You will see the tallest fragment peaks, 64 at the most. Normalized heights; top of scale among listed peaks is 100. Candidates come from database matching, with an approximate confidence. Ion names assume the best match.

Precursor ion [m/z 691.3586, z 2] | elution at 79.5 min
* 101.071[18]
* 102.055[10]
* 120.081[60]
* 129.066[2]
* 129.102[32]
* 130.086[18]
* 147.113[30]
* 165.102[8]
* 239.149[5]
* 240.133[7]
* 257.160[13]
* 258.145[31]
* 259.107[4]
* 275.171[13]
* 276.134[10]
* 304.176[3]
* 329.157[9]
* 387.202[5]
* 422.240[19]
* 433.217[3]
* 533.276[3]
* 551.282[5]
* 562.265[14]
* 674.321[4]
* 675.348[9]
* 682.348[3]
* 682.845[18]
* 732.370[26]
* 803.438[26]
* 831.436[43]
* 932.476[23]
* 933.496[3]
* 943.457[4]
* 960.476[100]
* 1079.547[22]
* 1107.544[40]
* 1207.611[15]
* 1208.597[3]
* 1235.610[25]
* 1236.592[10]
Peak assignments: 147.11 = y1+ | 275.17 = y2+ | 422.24 = y3+ | 551.28 = y4+ | 304.18 = b2+ | 433.22 = b3+ | 562.27 = b4+ | 675.35 = b5+ | 732.37 = b6+ | 831.44 = b7+ | 960.48 = b8+ | 1107.54 = b9+ | 1235.61 = b10+ | 129.10 = y1-H2O+ | 130.09 = y1-NH3+ | 257.16 = y2-H2O+ | 258.15 = y2-NH3+ | 533.28 = y4-H2O+ | 803.44 = y7-NH3+ | 932.48 = y8-NH3+ | 1207.61 = y10-H2O+ | 1208.60 = y10-NH3+ | 943.46 = b8-NH3+ | 1079.55 = a9+ | 682.35 = prec-H2O++ | 682.85 = prec-NH3++ | 276.13 = FQ internal | 101.07 = imm(Q) | 102.06 = imm(E) | 120.08 = imm(F)
First choice: RFEELGVEFQK
ID confidence: 0.99
Close rivals: none close
Modified residues: none
Monoisotopic mass: 1380.7038 Da
Backbone bonds with an ion: 9 of 10

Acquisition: The sample was obtained from Chlamydomonas reinhardtii. Sample details: material: soluble secretome of mating gametes; extract: SDS-PAGE gel slice, tryptic digest. The digestion used trypsin. Data were collected on Orbitrap Fusion.